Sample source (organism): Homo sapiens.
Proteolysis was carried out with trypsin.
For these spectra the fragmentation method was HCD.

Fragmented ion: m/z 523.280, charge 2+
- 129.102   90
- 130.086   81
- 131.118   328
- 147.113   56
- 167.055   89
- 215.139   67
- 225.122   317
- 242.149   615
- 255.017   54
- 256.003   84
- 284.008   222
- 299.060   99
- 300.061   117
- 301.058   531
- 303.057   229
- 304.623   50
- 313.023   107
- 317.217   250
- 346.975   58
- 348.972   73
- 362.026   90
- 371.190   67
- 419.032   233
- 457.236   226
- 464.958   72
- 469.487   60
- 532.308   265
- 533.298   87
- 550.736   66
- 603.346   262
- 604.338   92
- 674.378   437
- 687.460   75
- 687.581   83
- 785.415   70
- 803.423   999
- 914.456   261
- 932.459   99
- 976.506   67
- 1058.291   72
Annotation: {"147.113": "y1", "317.217": "y3", "532.308": "y5", "603.346": "y6", "674.378": "y7", "803.423": "y8", "242.149": "b2", "371.190": "b3", "129.102": "y1-18", "130.086": "y1-17", "785.415": "y8-18", "914.456": "y9-17", "457.236": "y9-18(2+)", "225.122": "b2-17"}
Call: IQEAASQGLK isolated at M+1 (0.90)
Elemental formula: C44H77N13O16; Calculated mass: 1043.5611 Da; Share of listed intensity explained: 55%; Cleavages seen: 6 of 9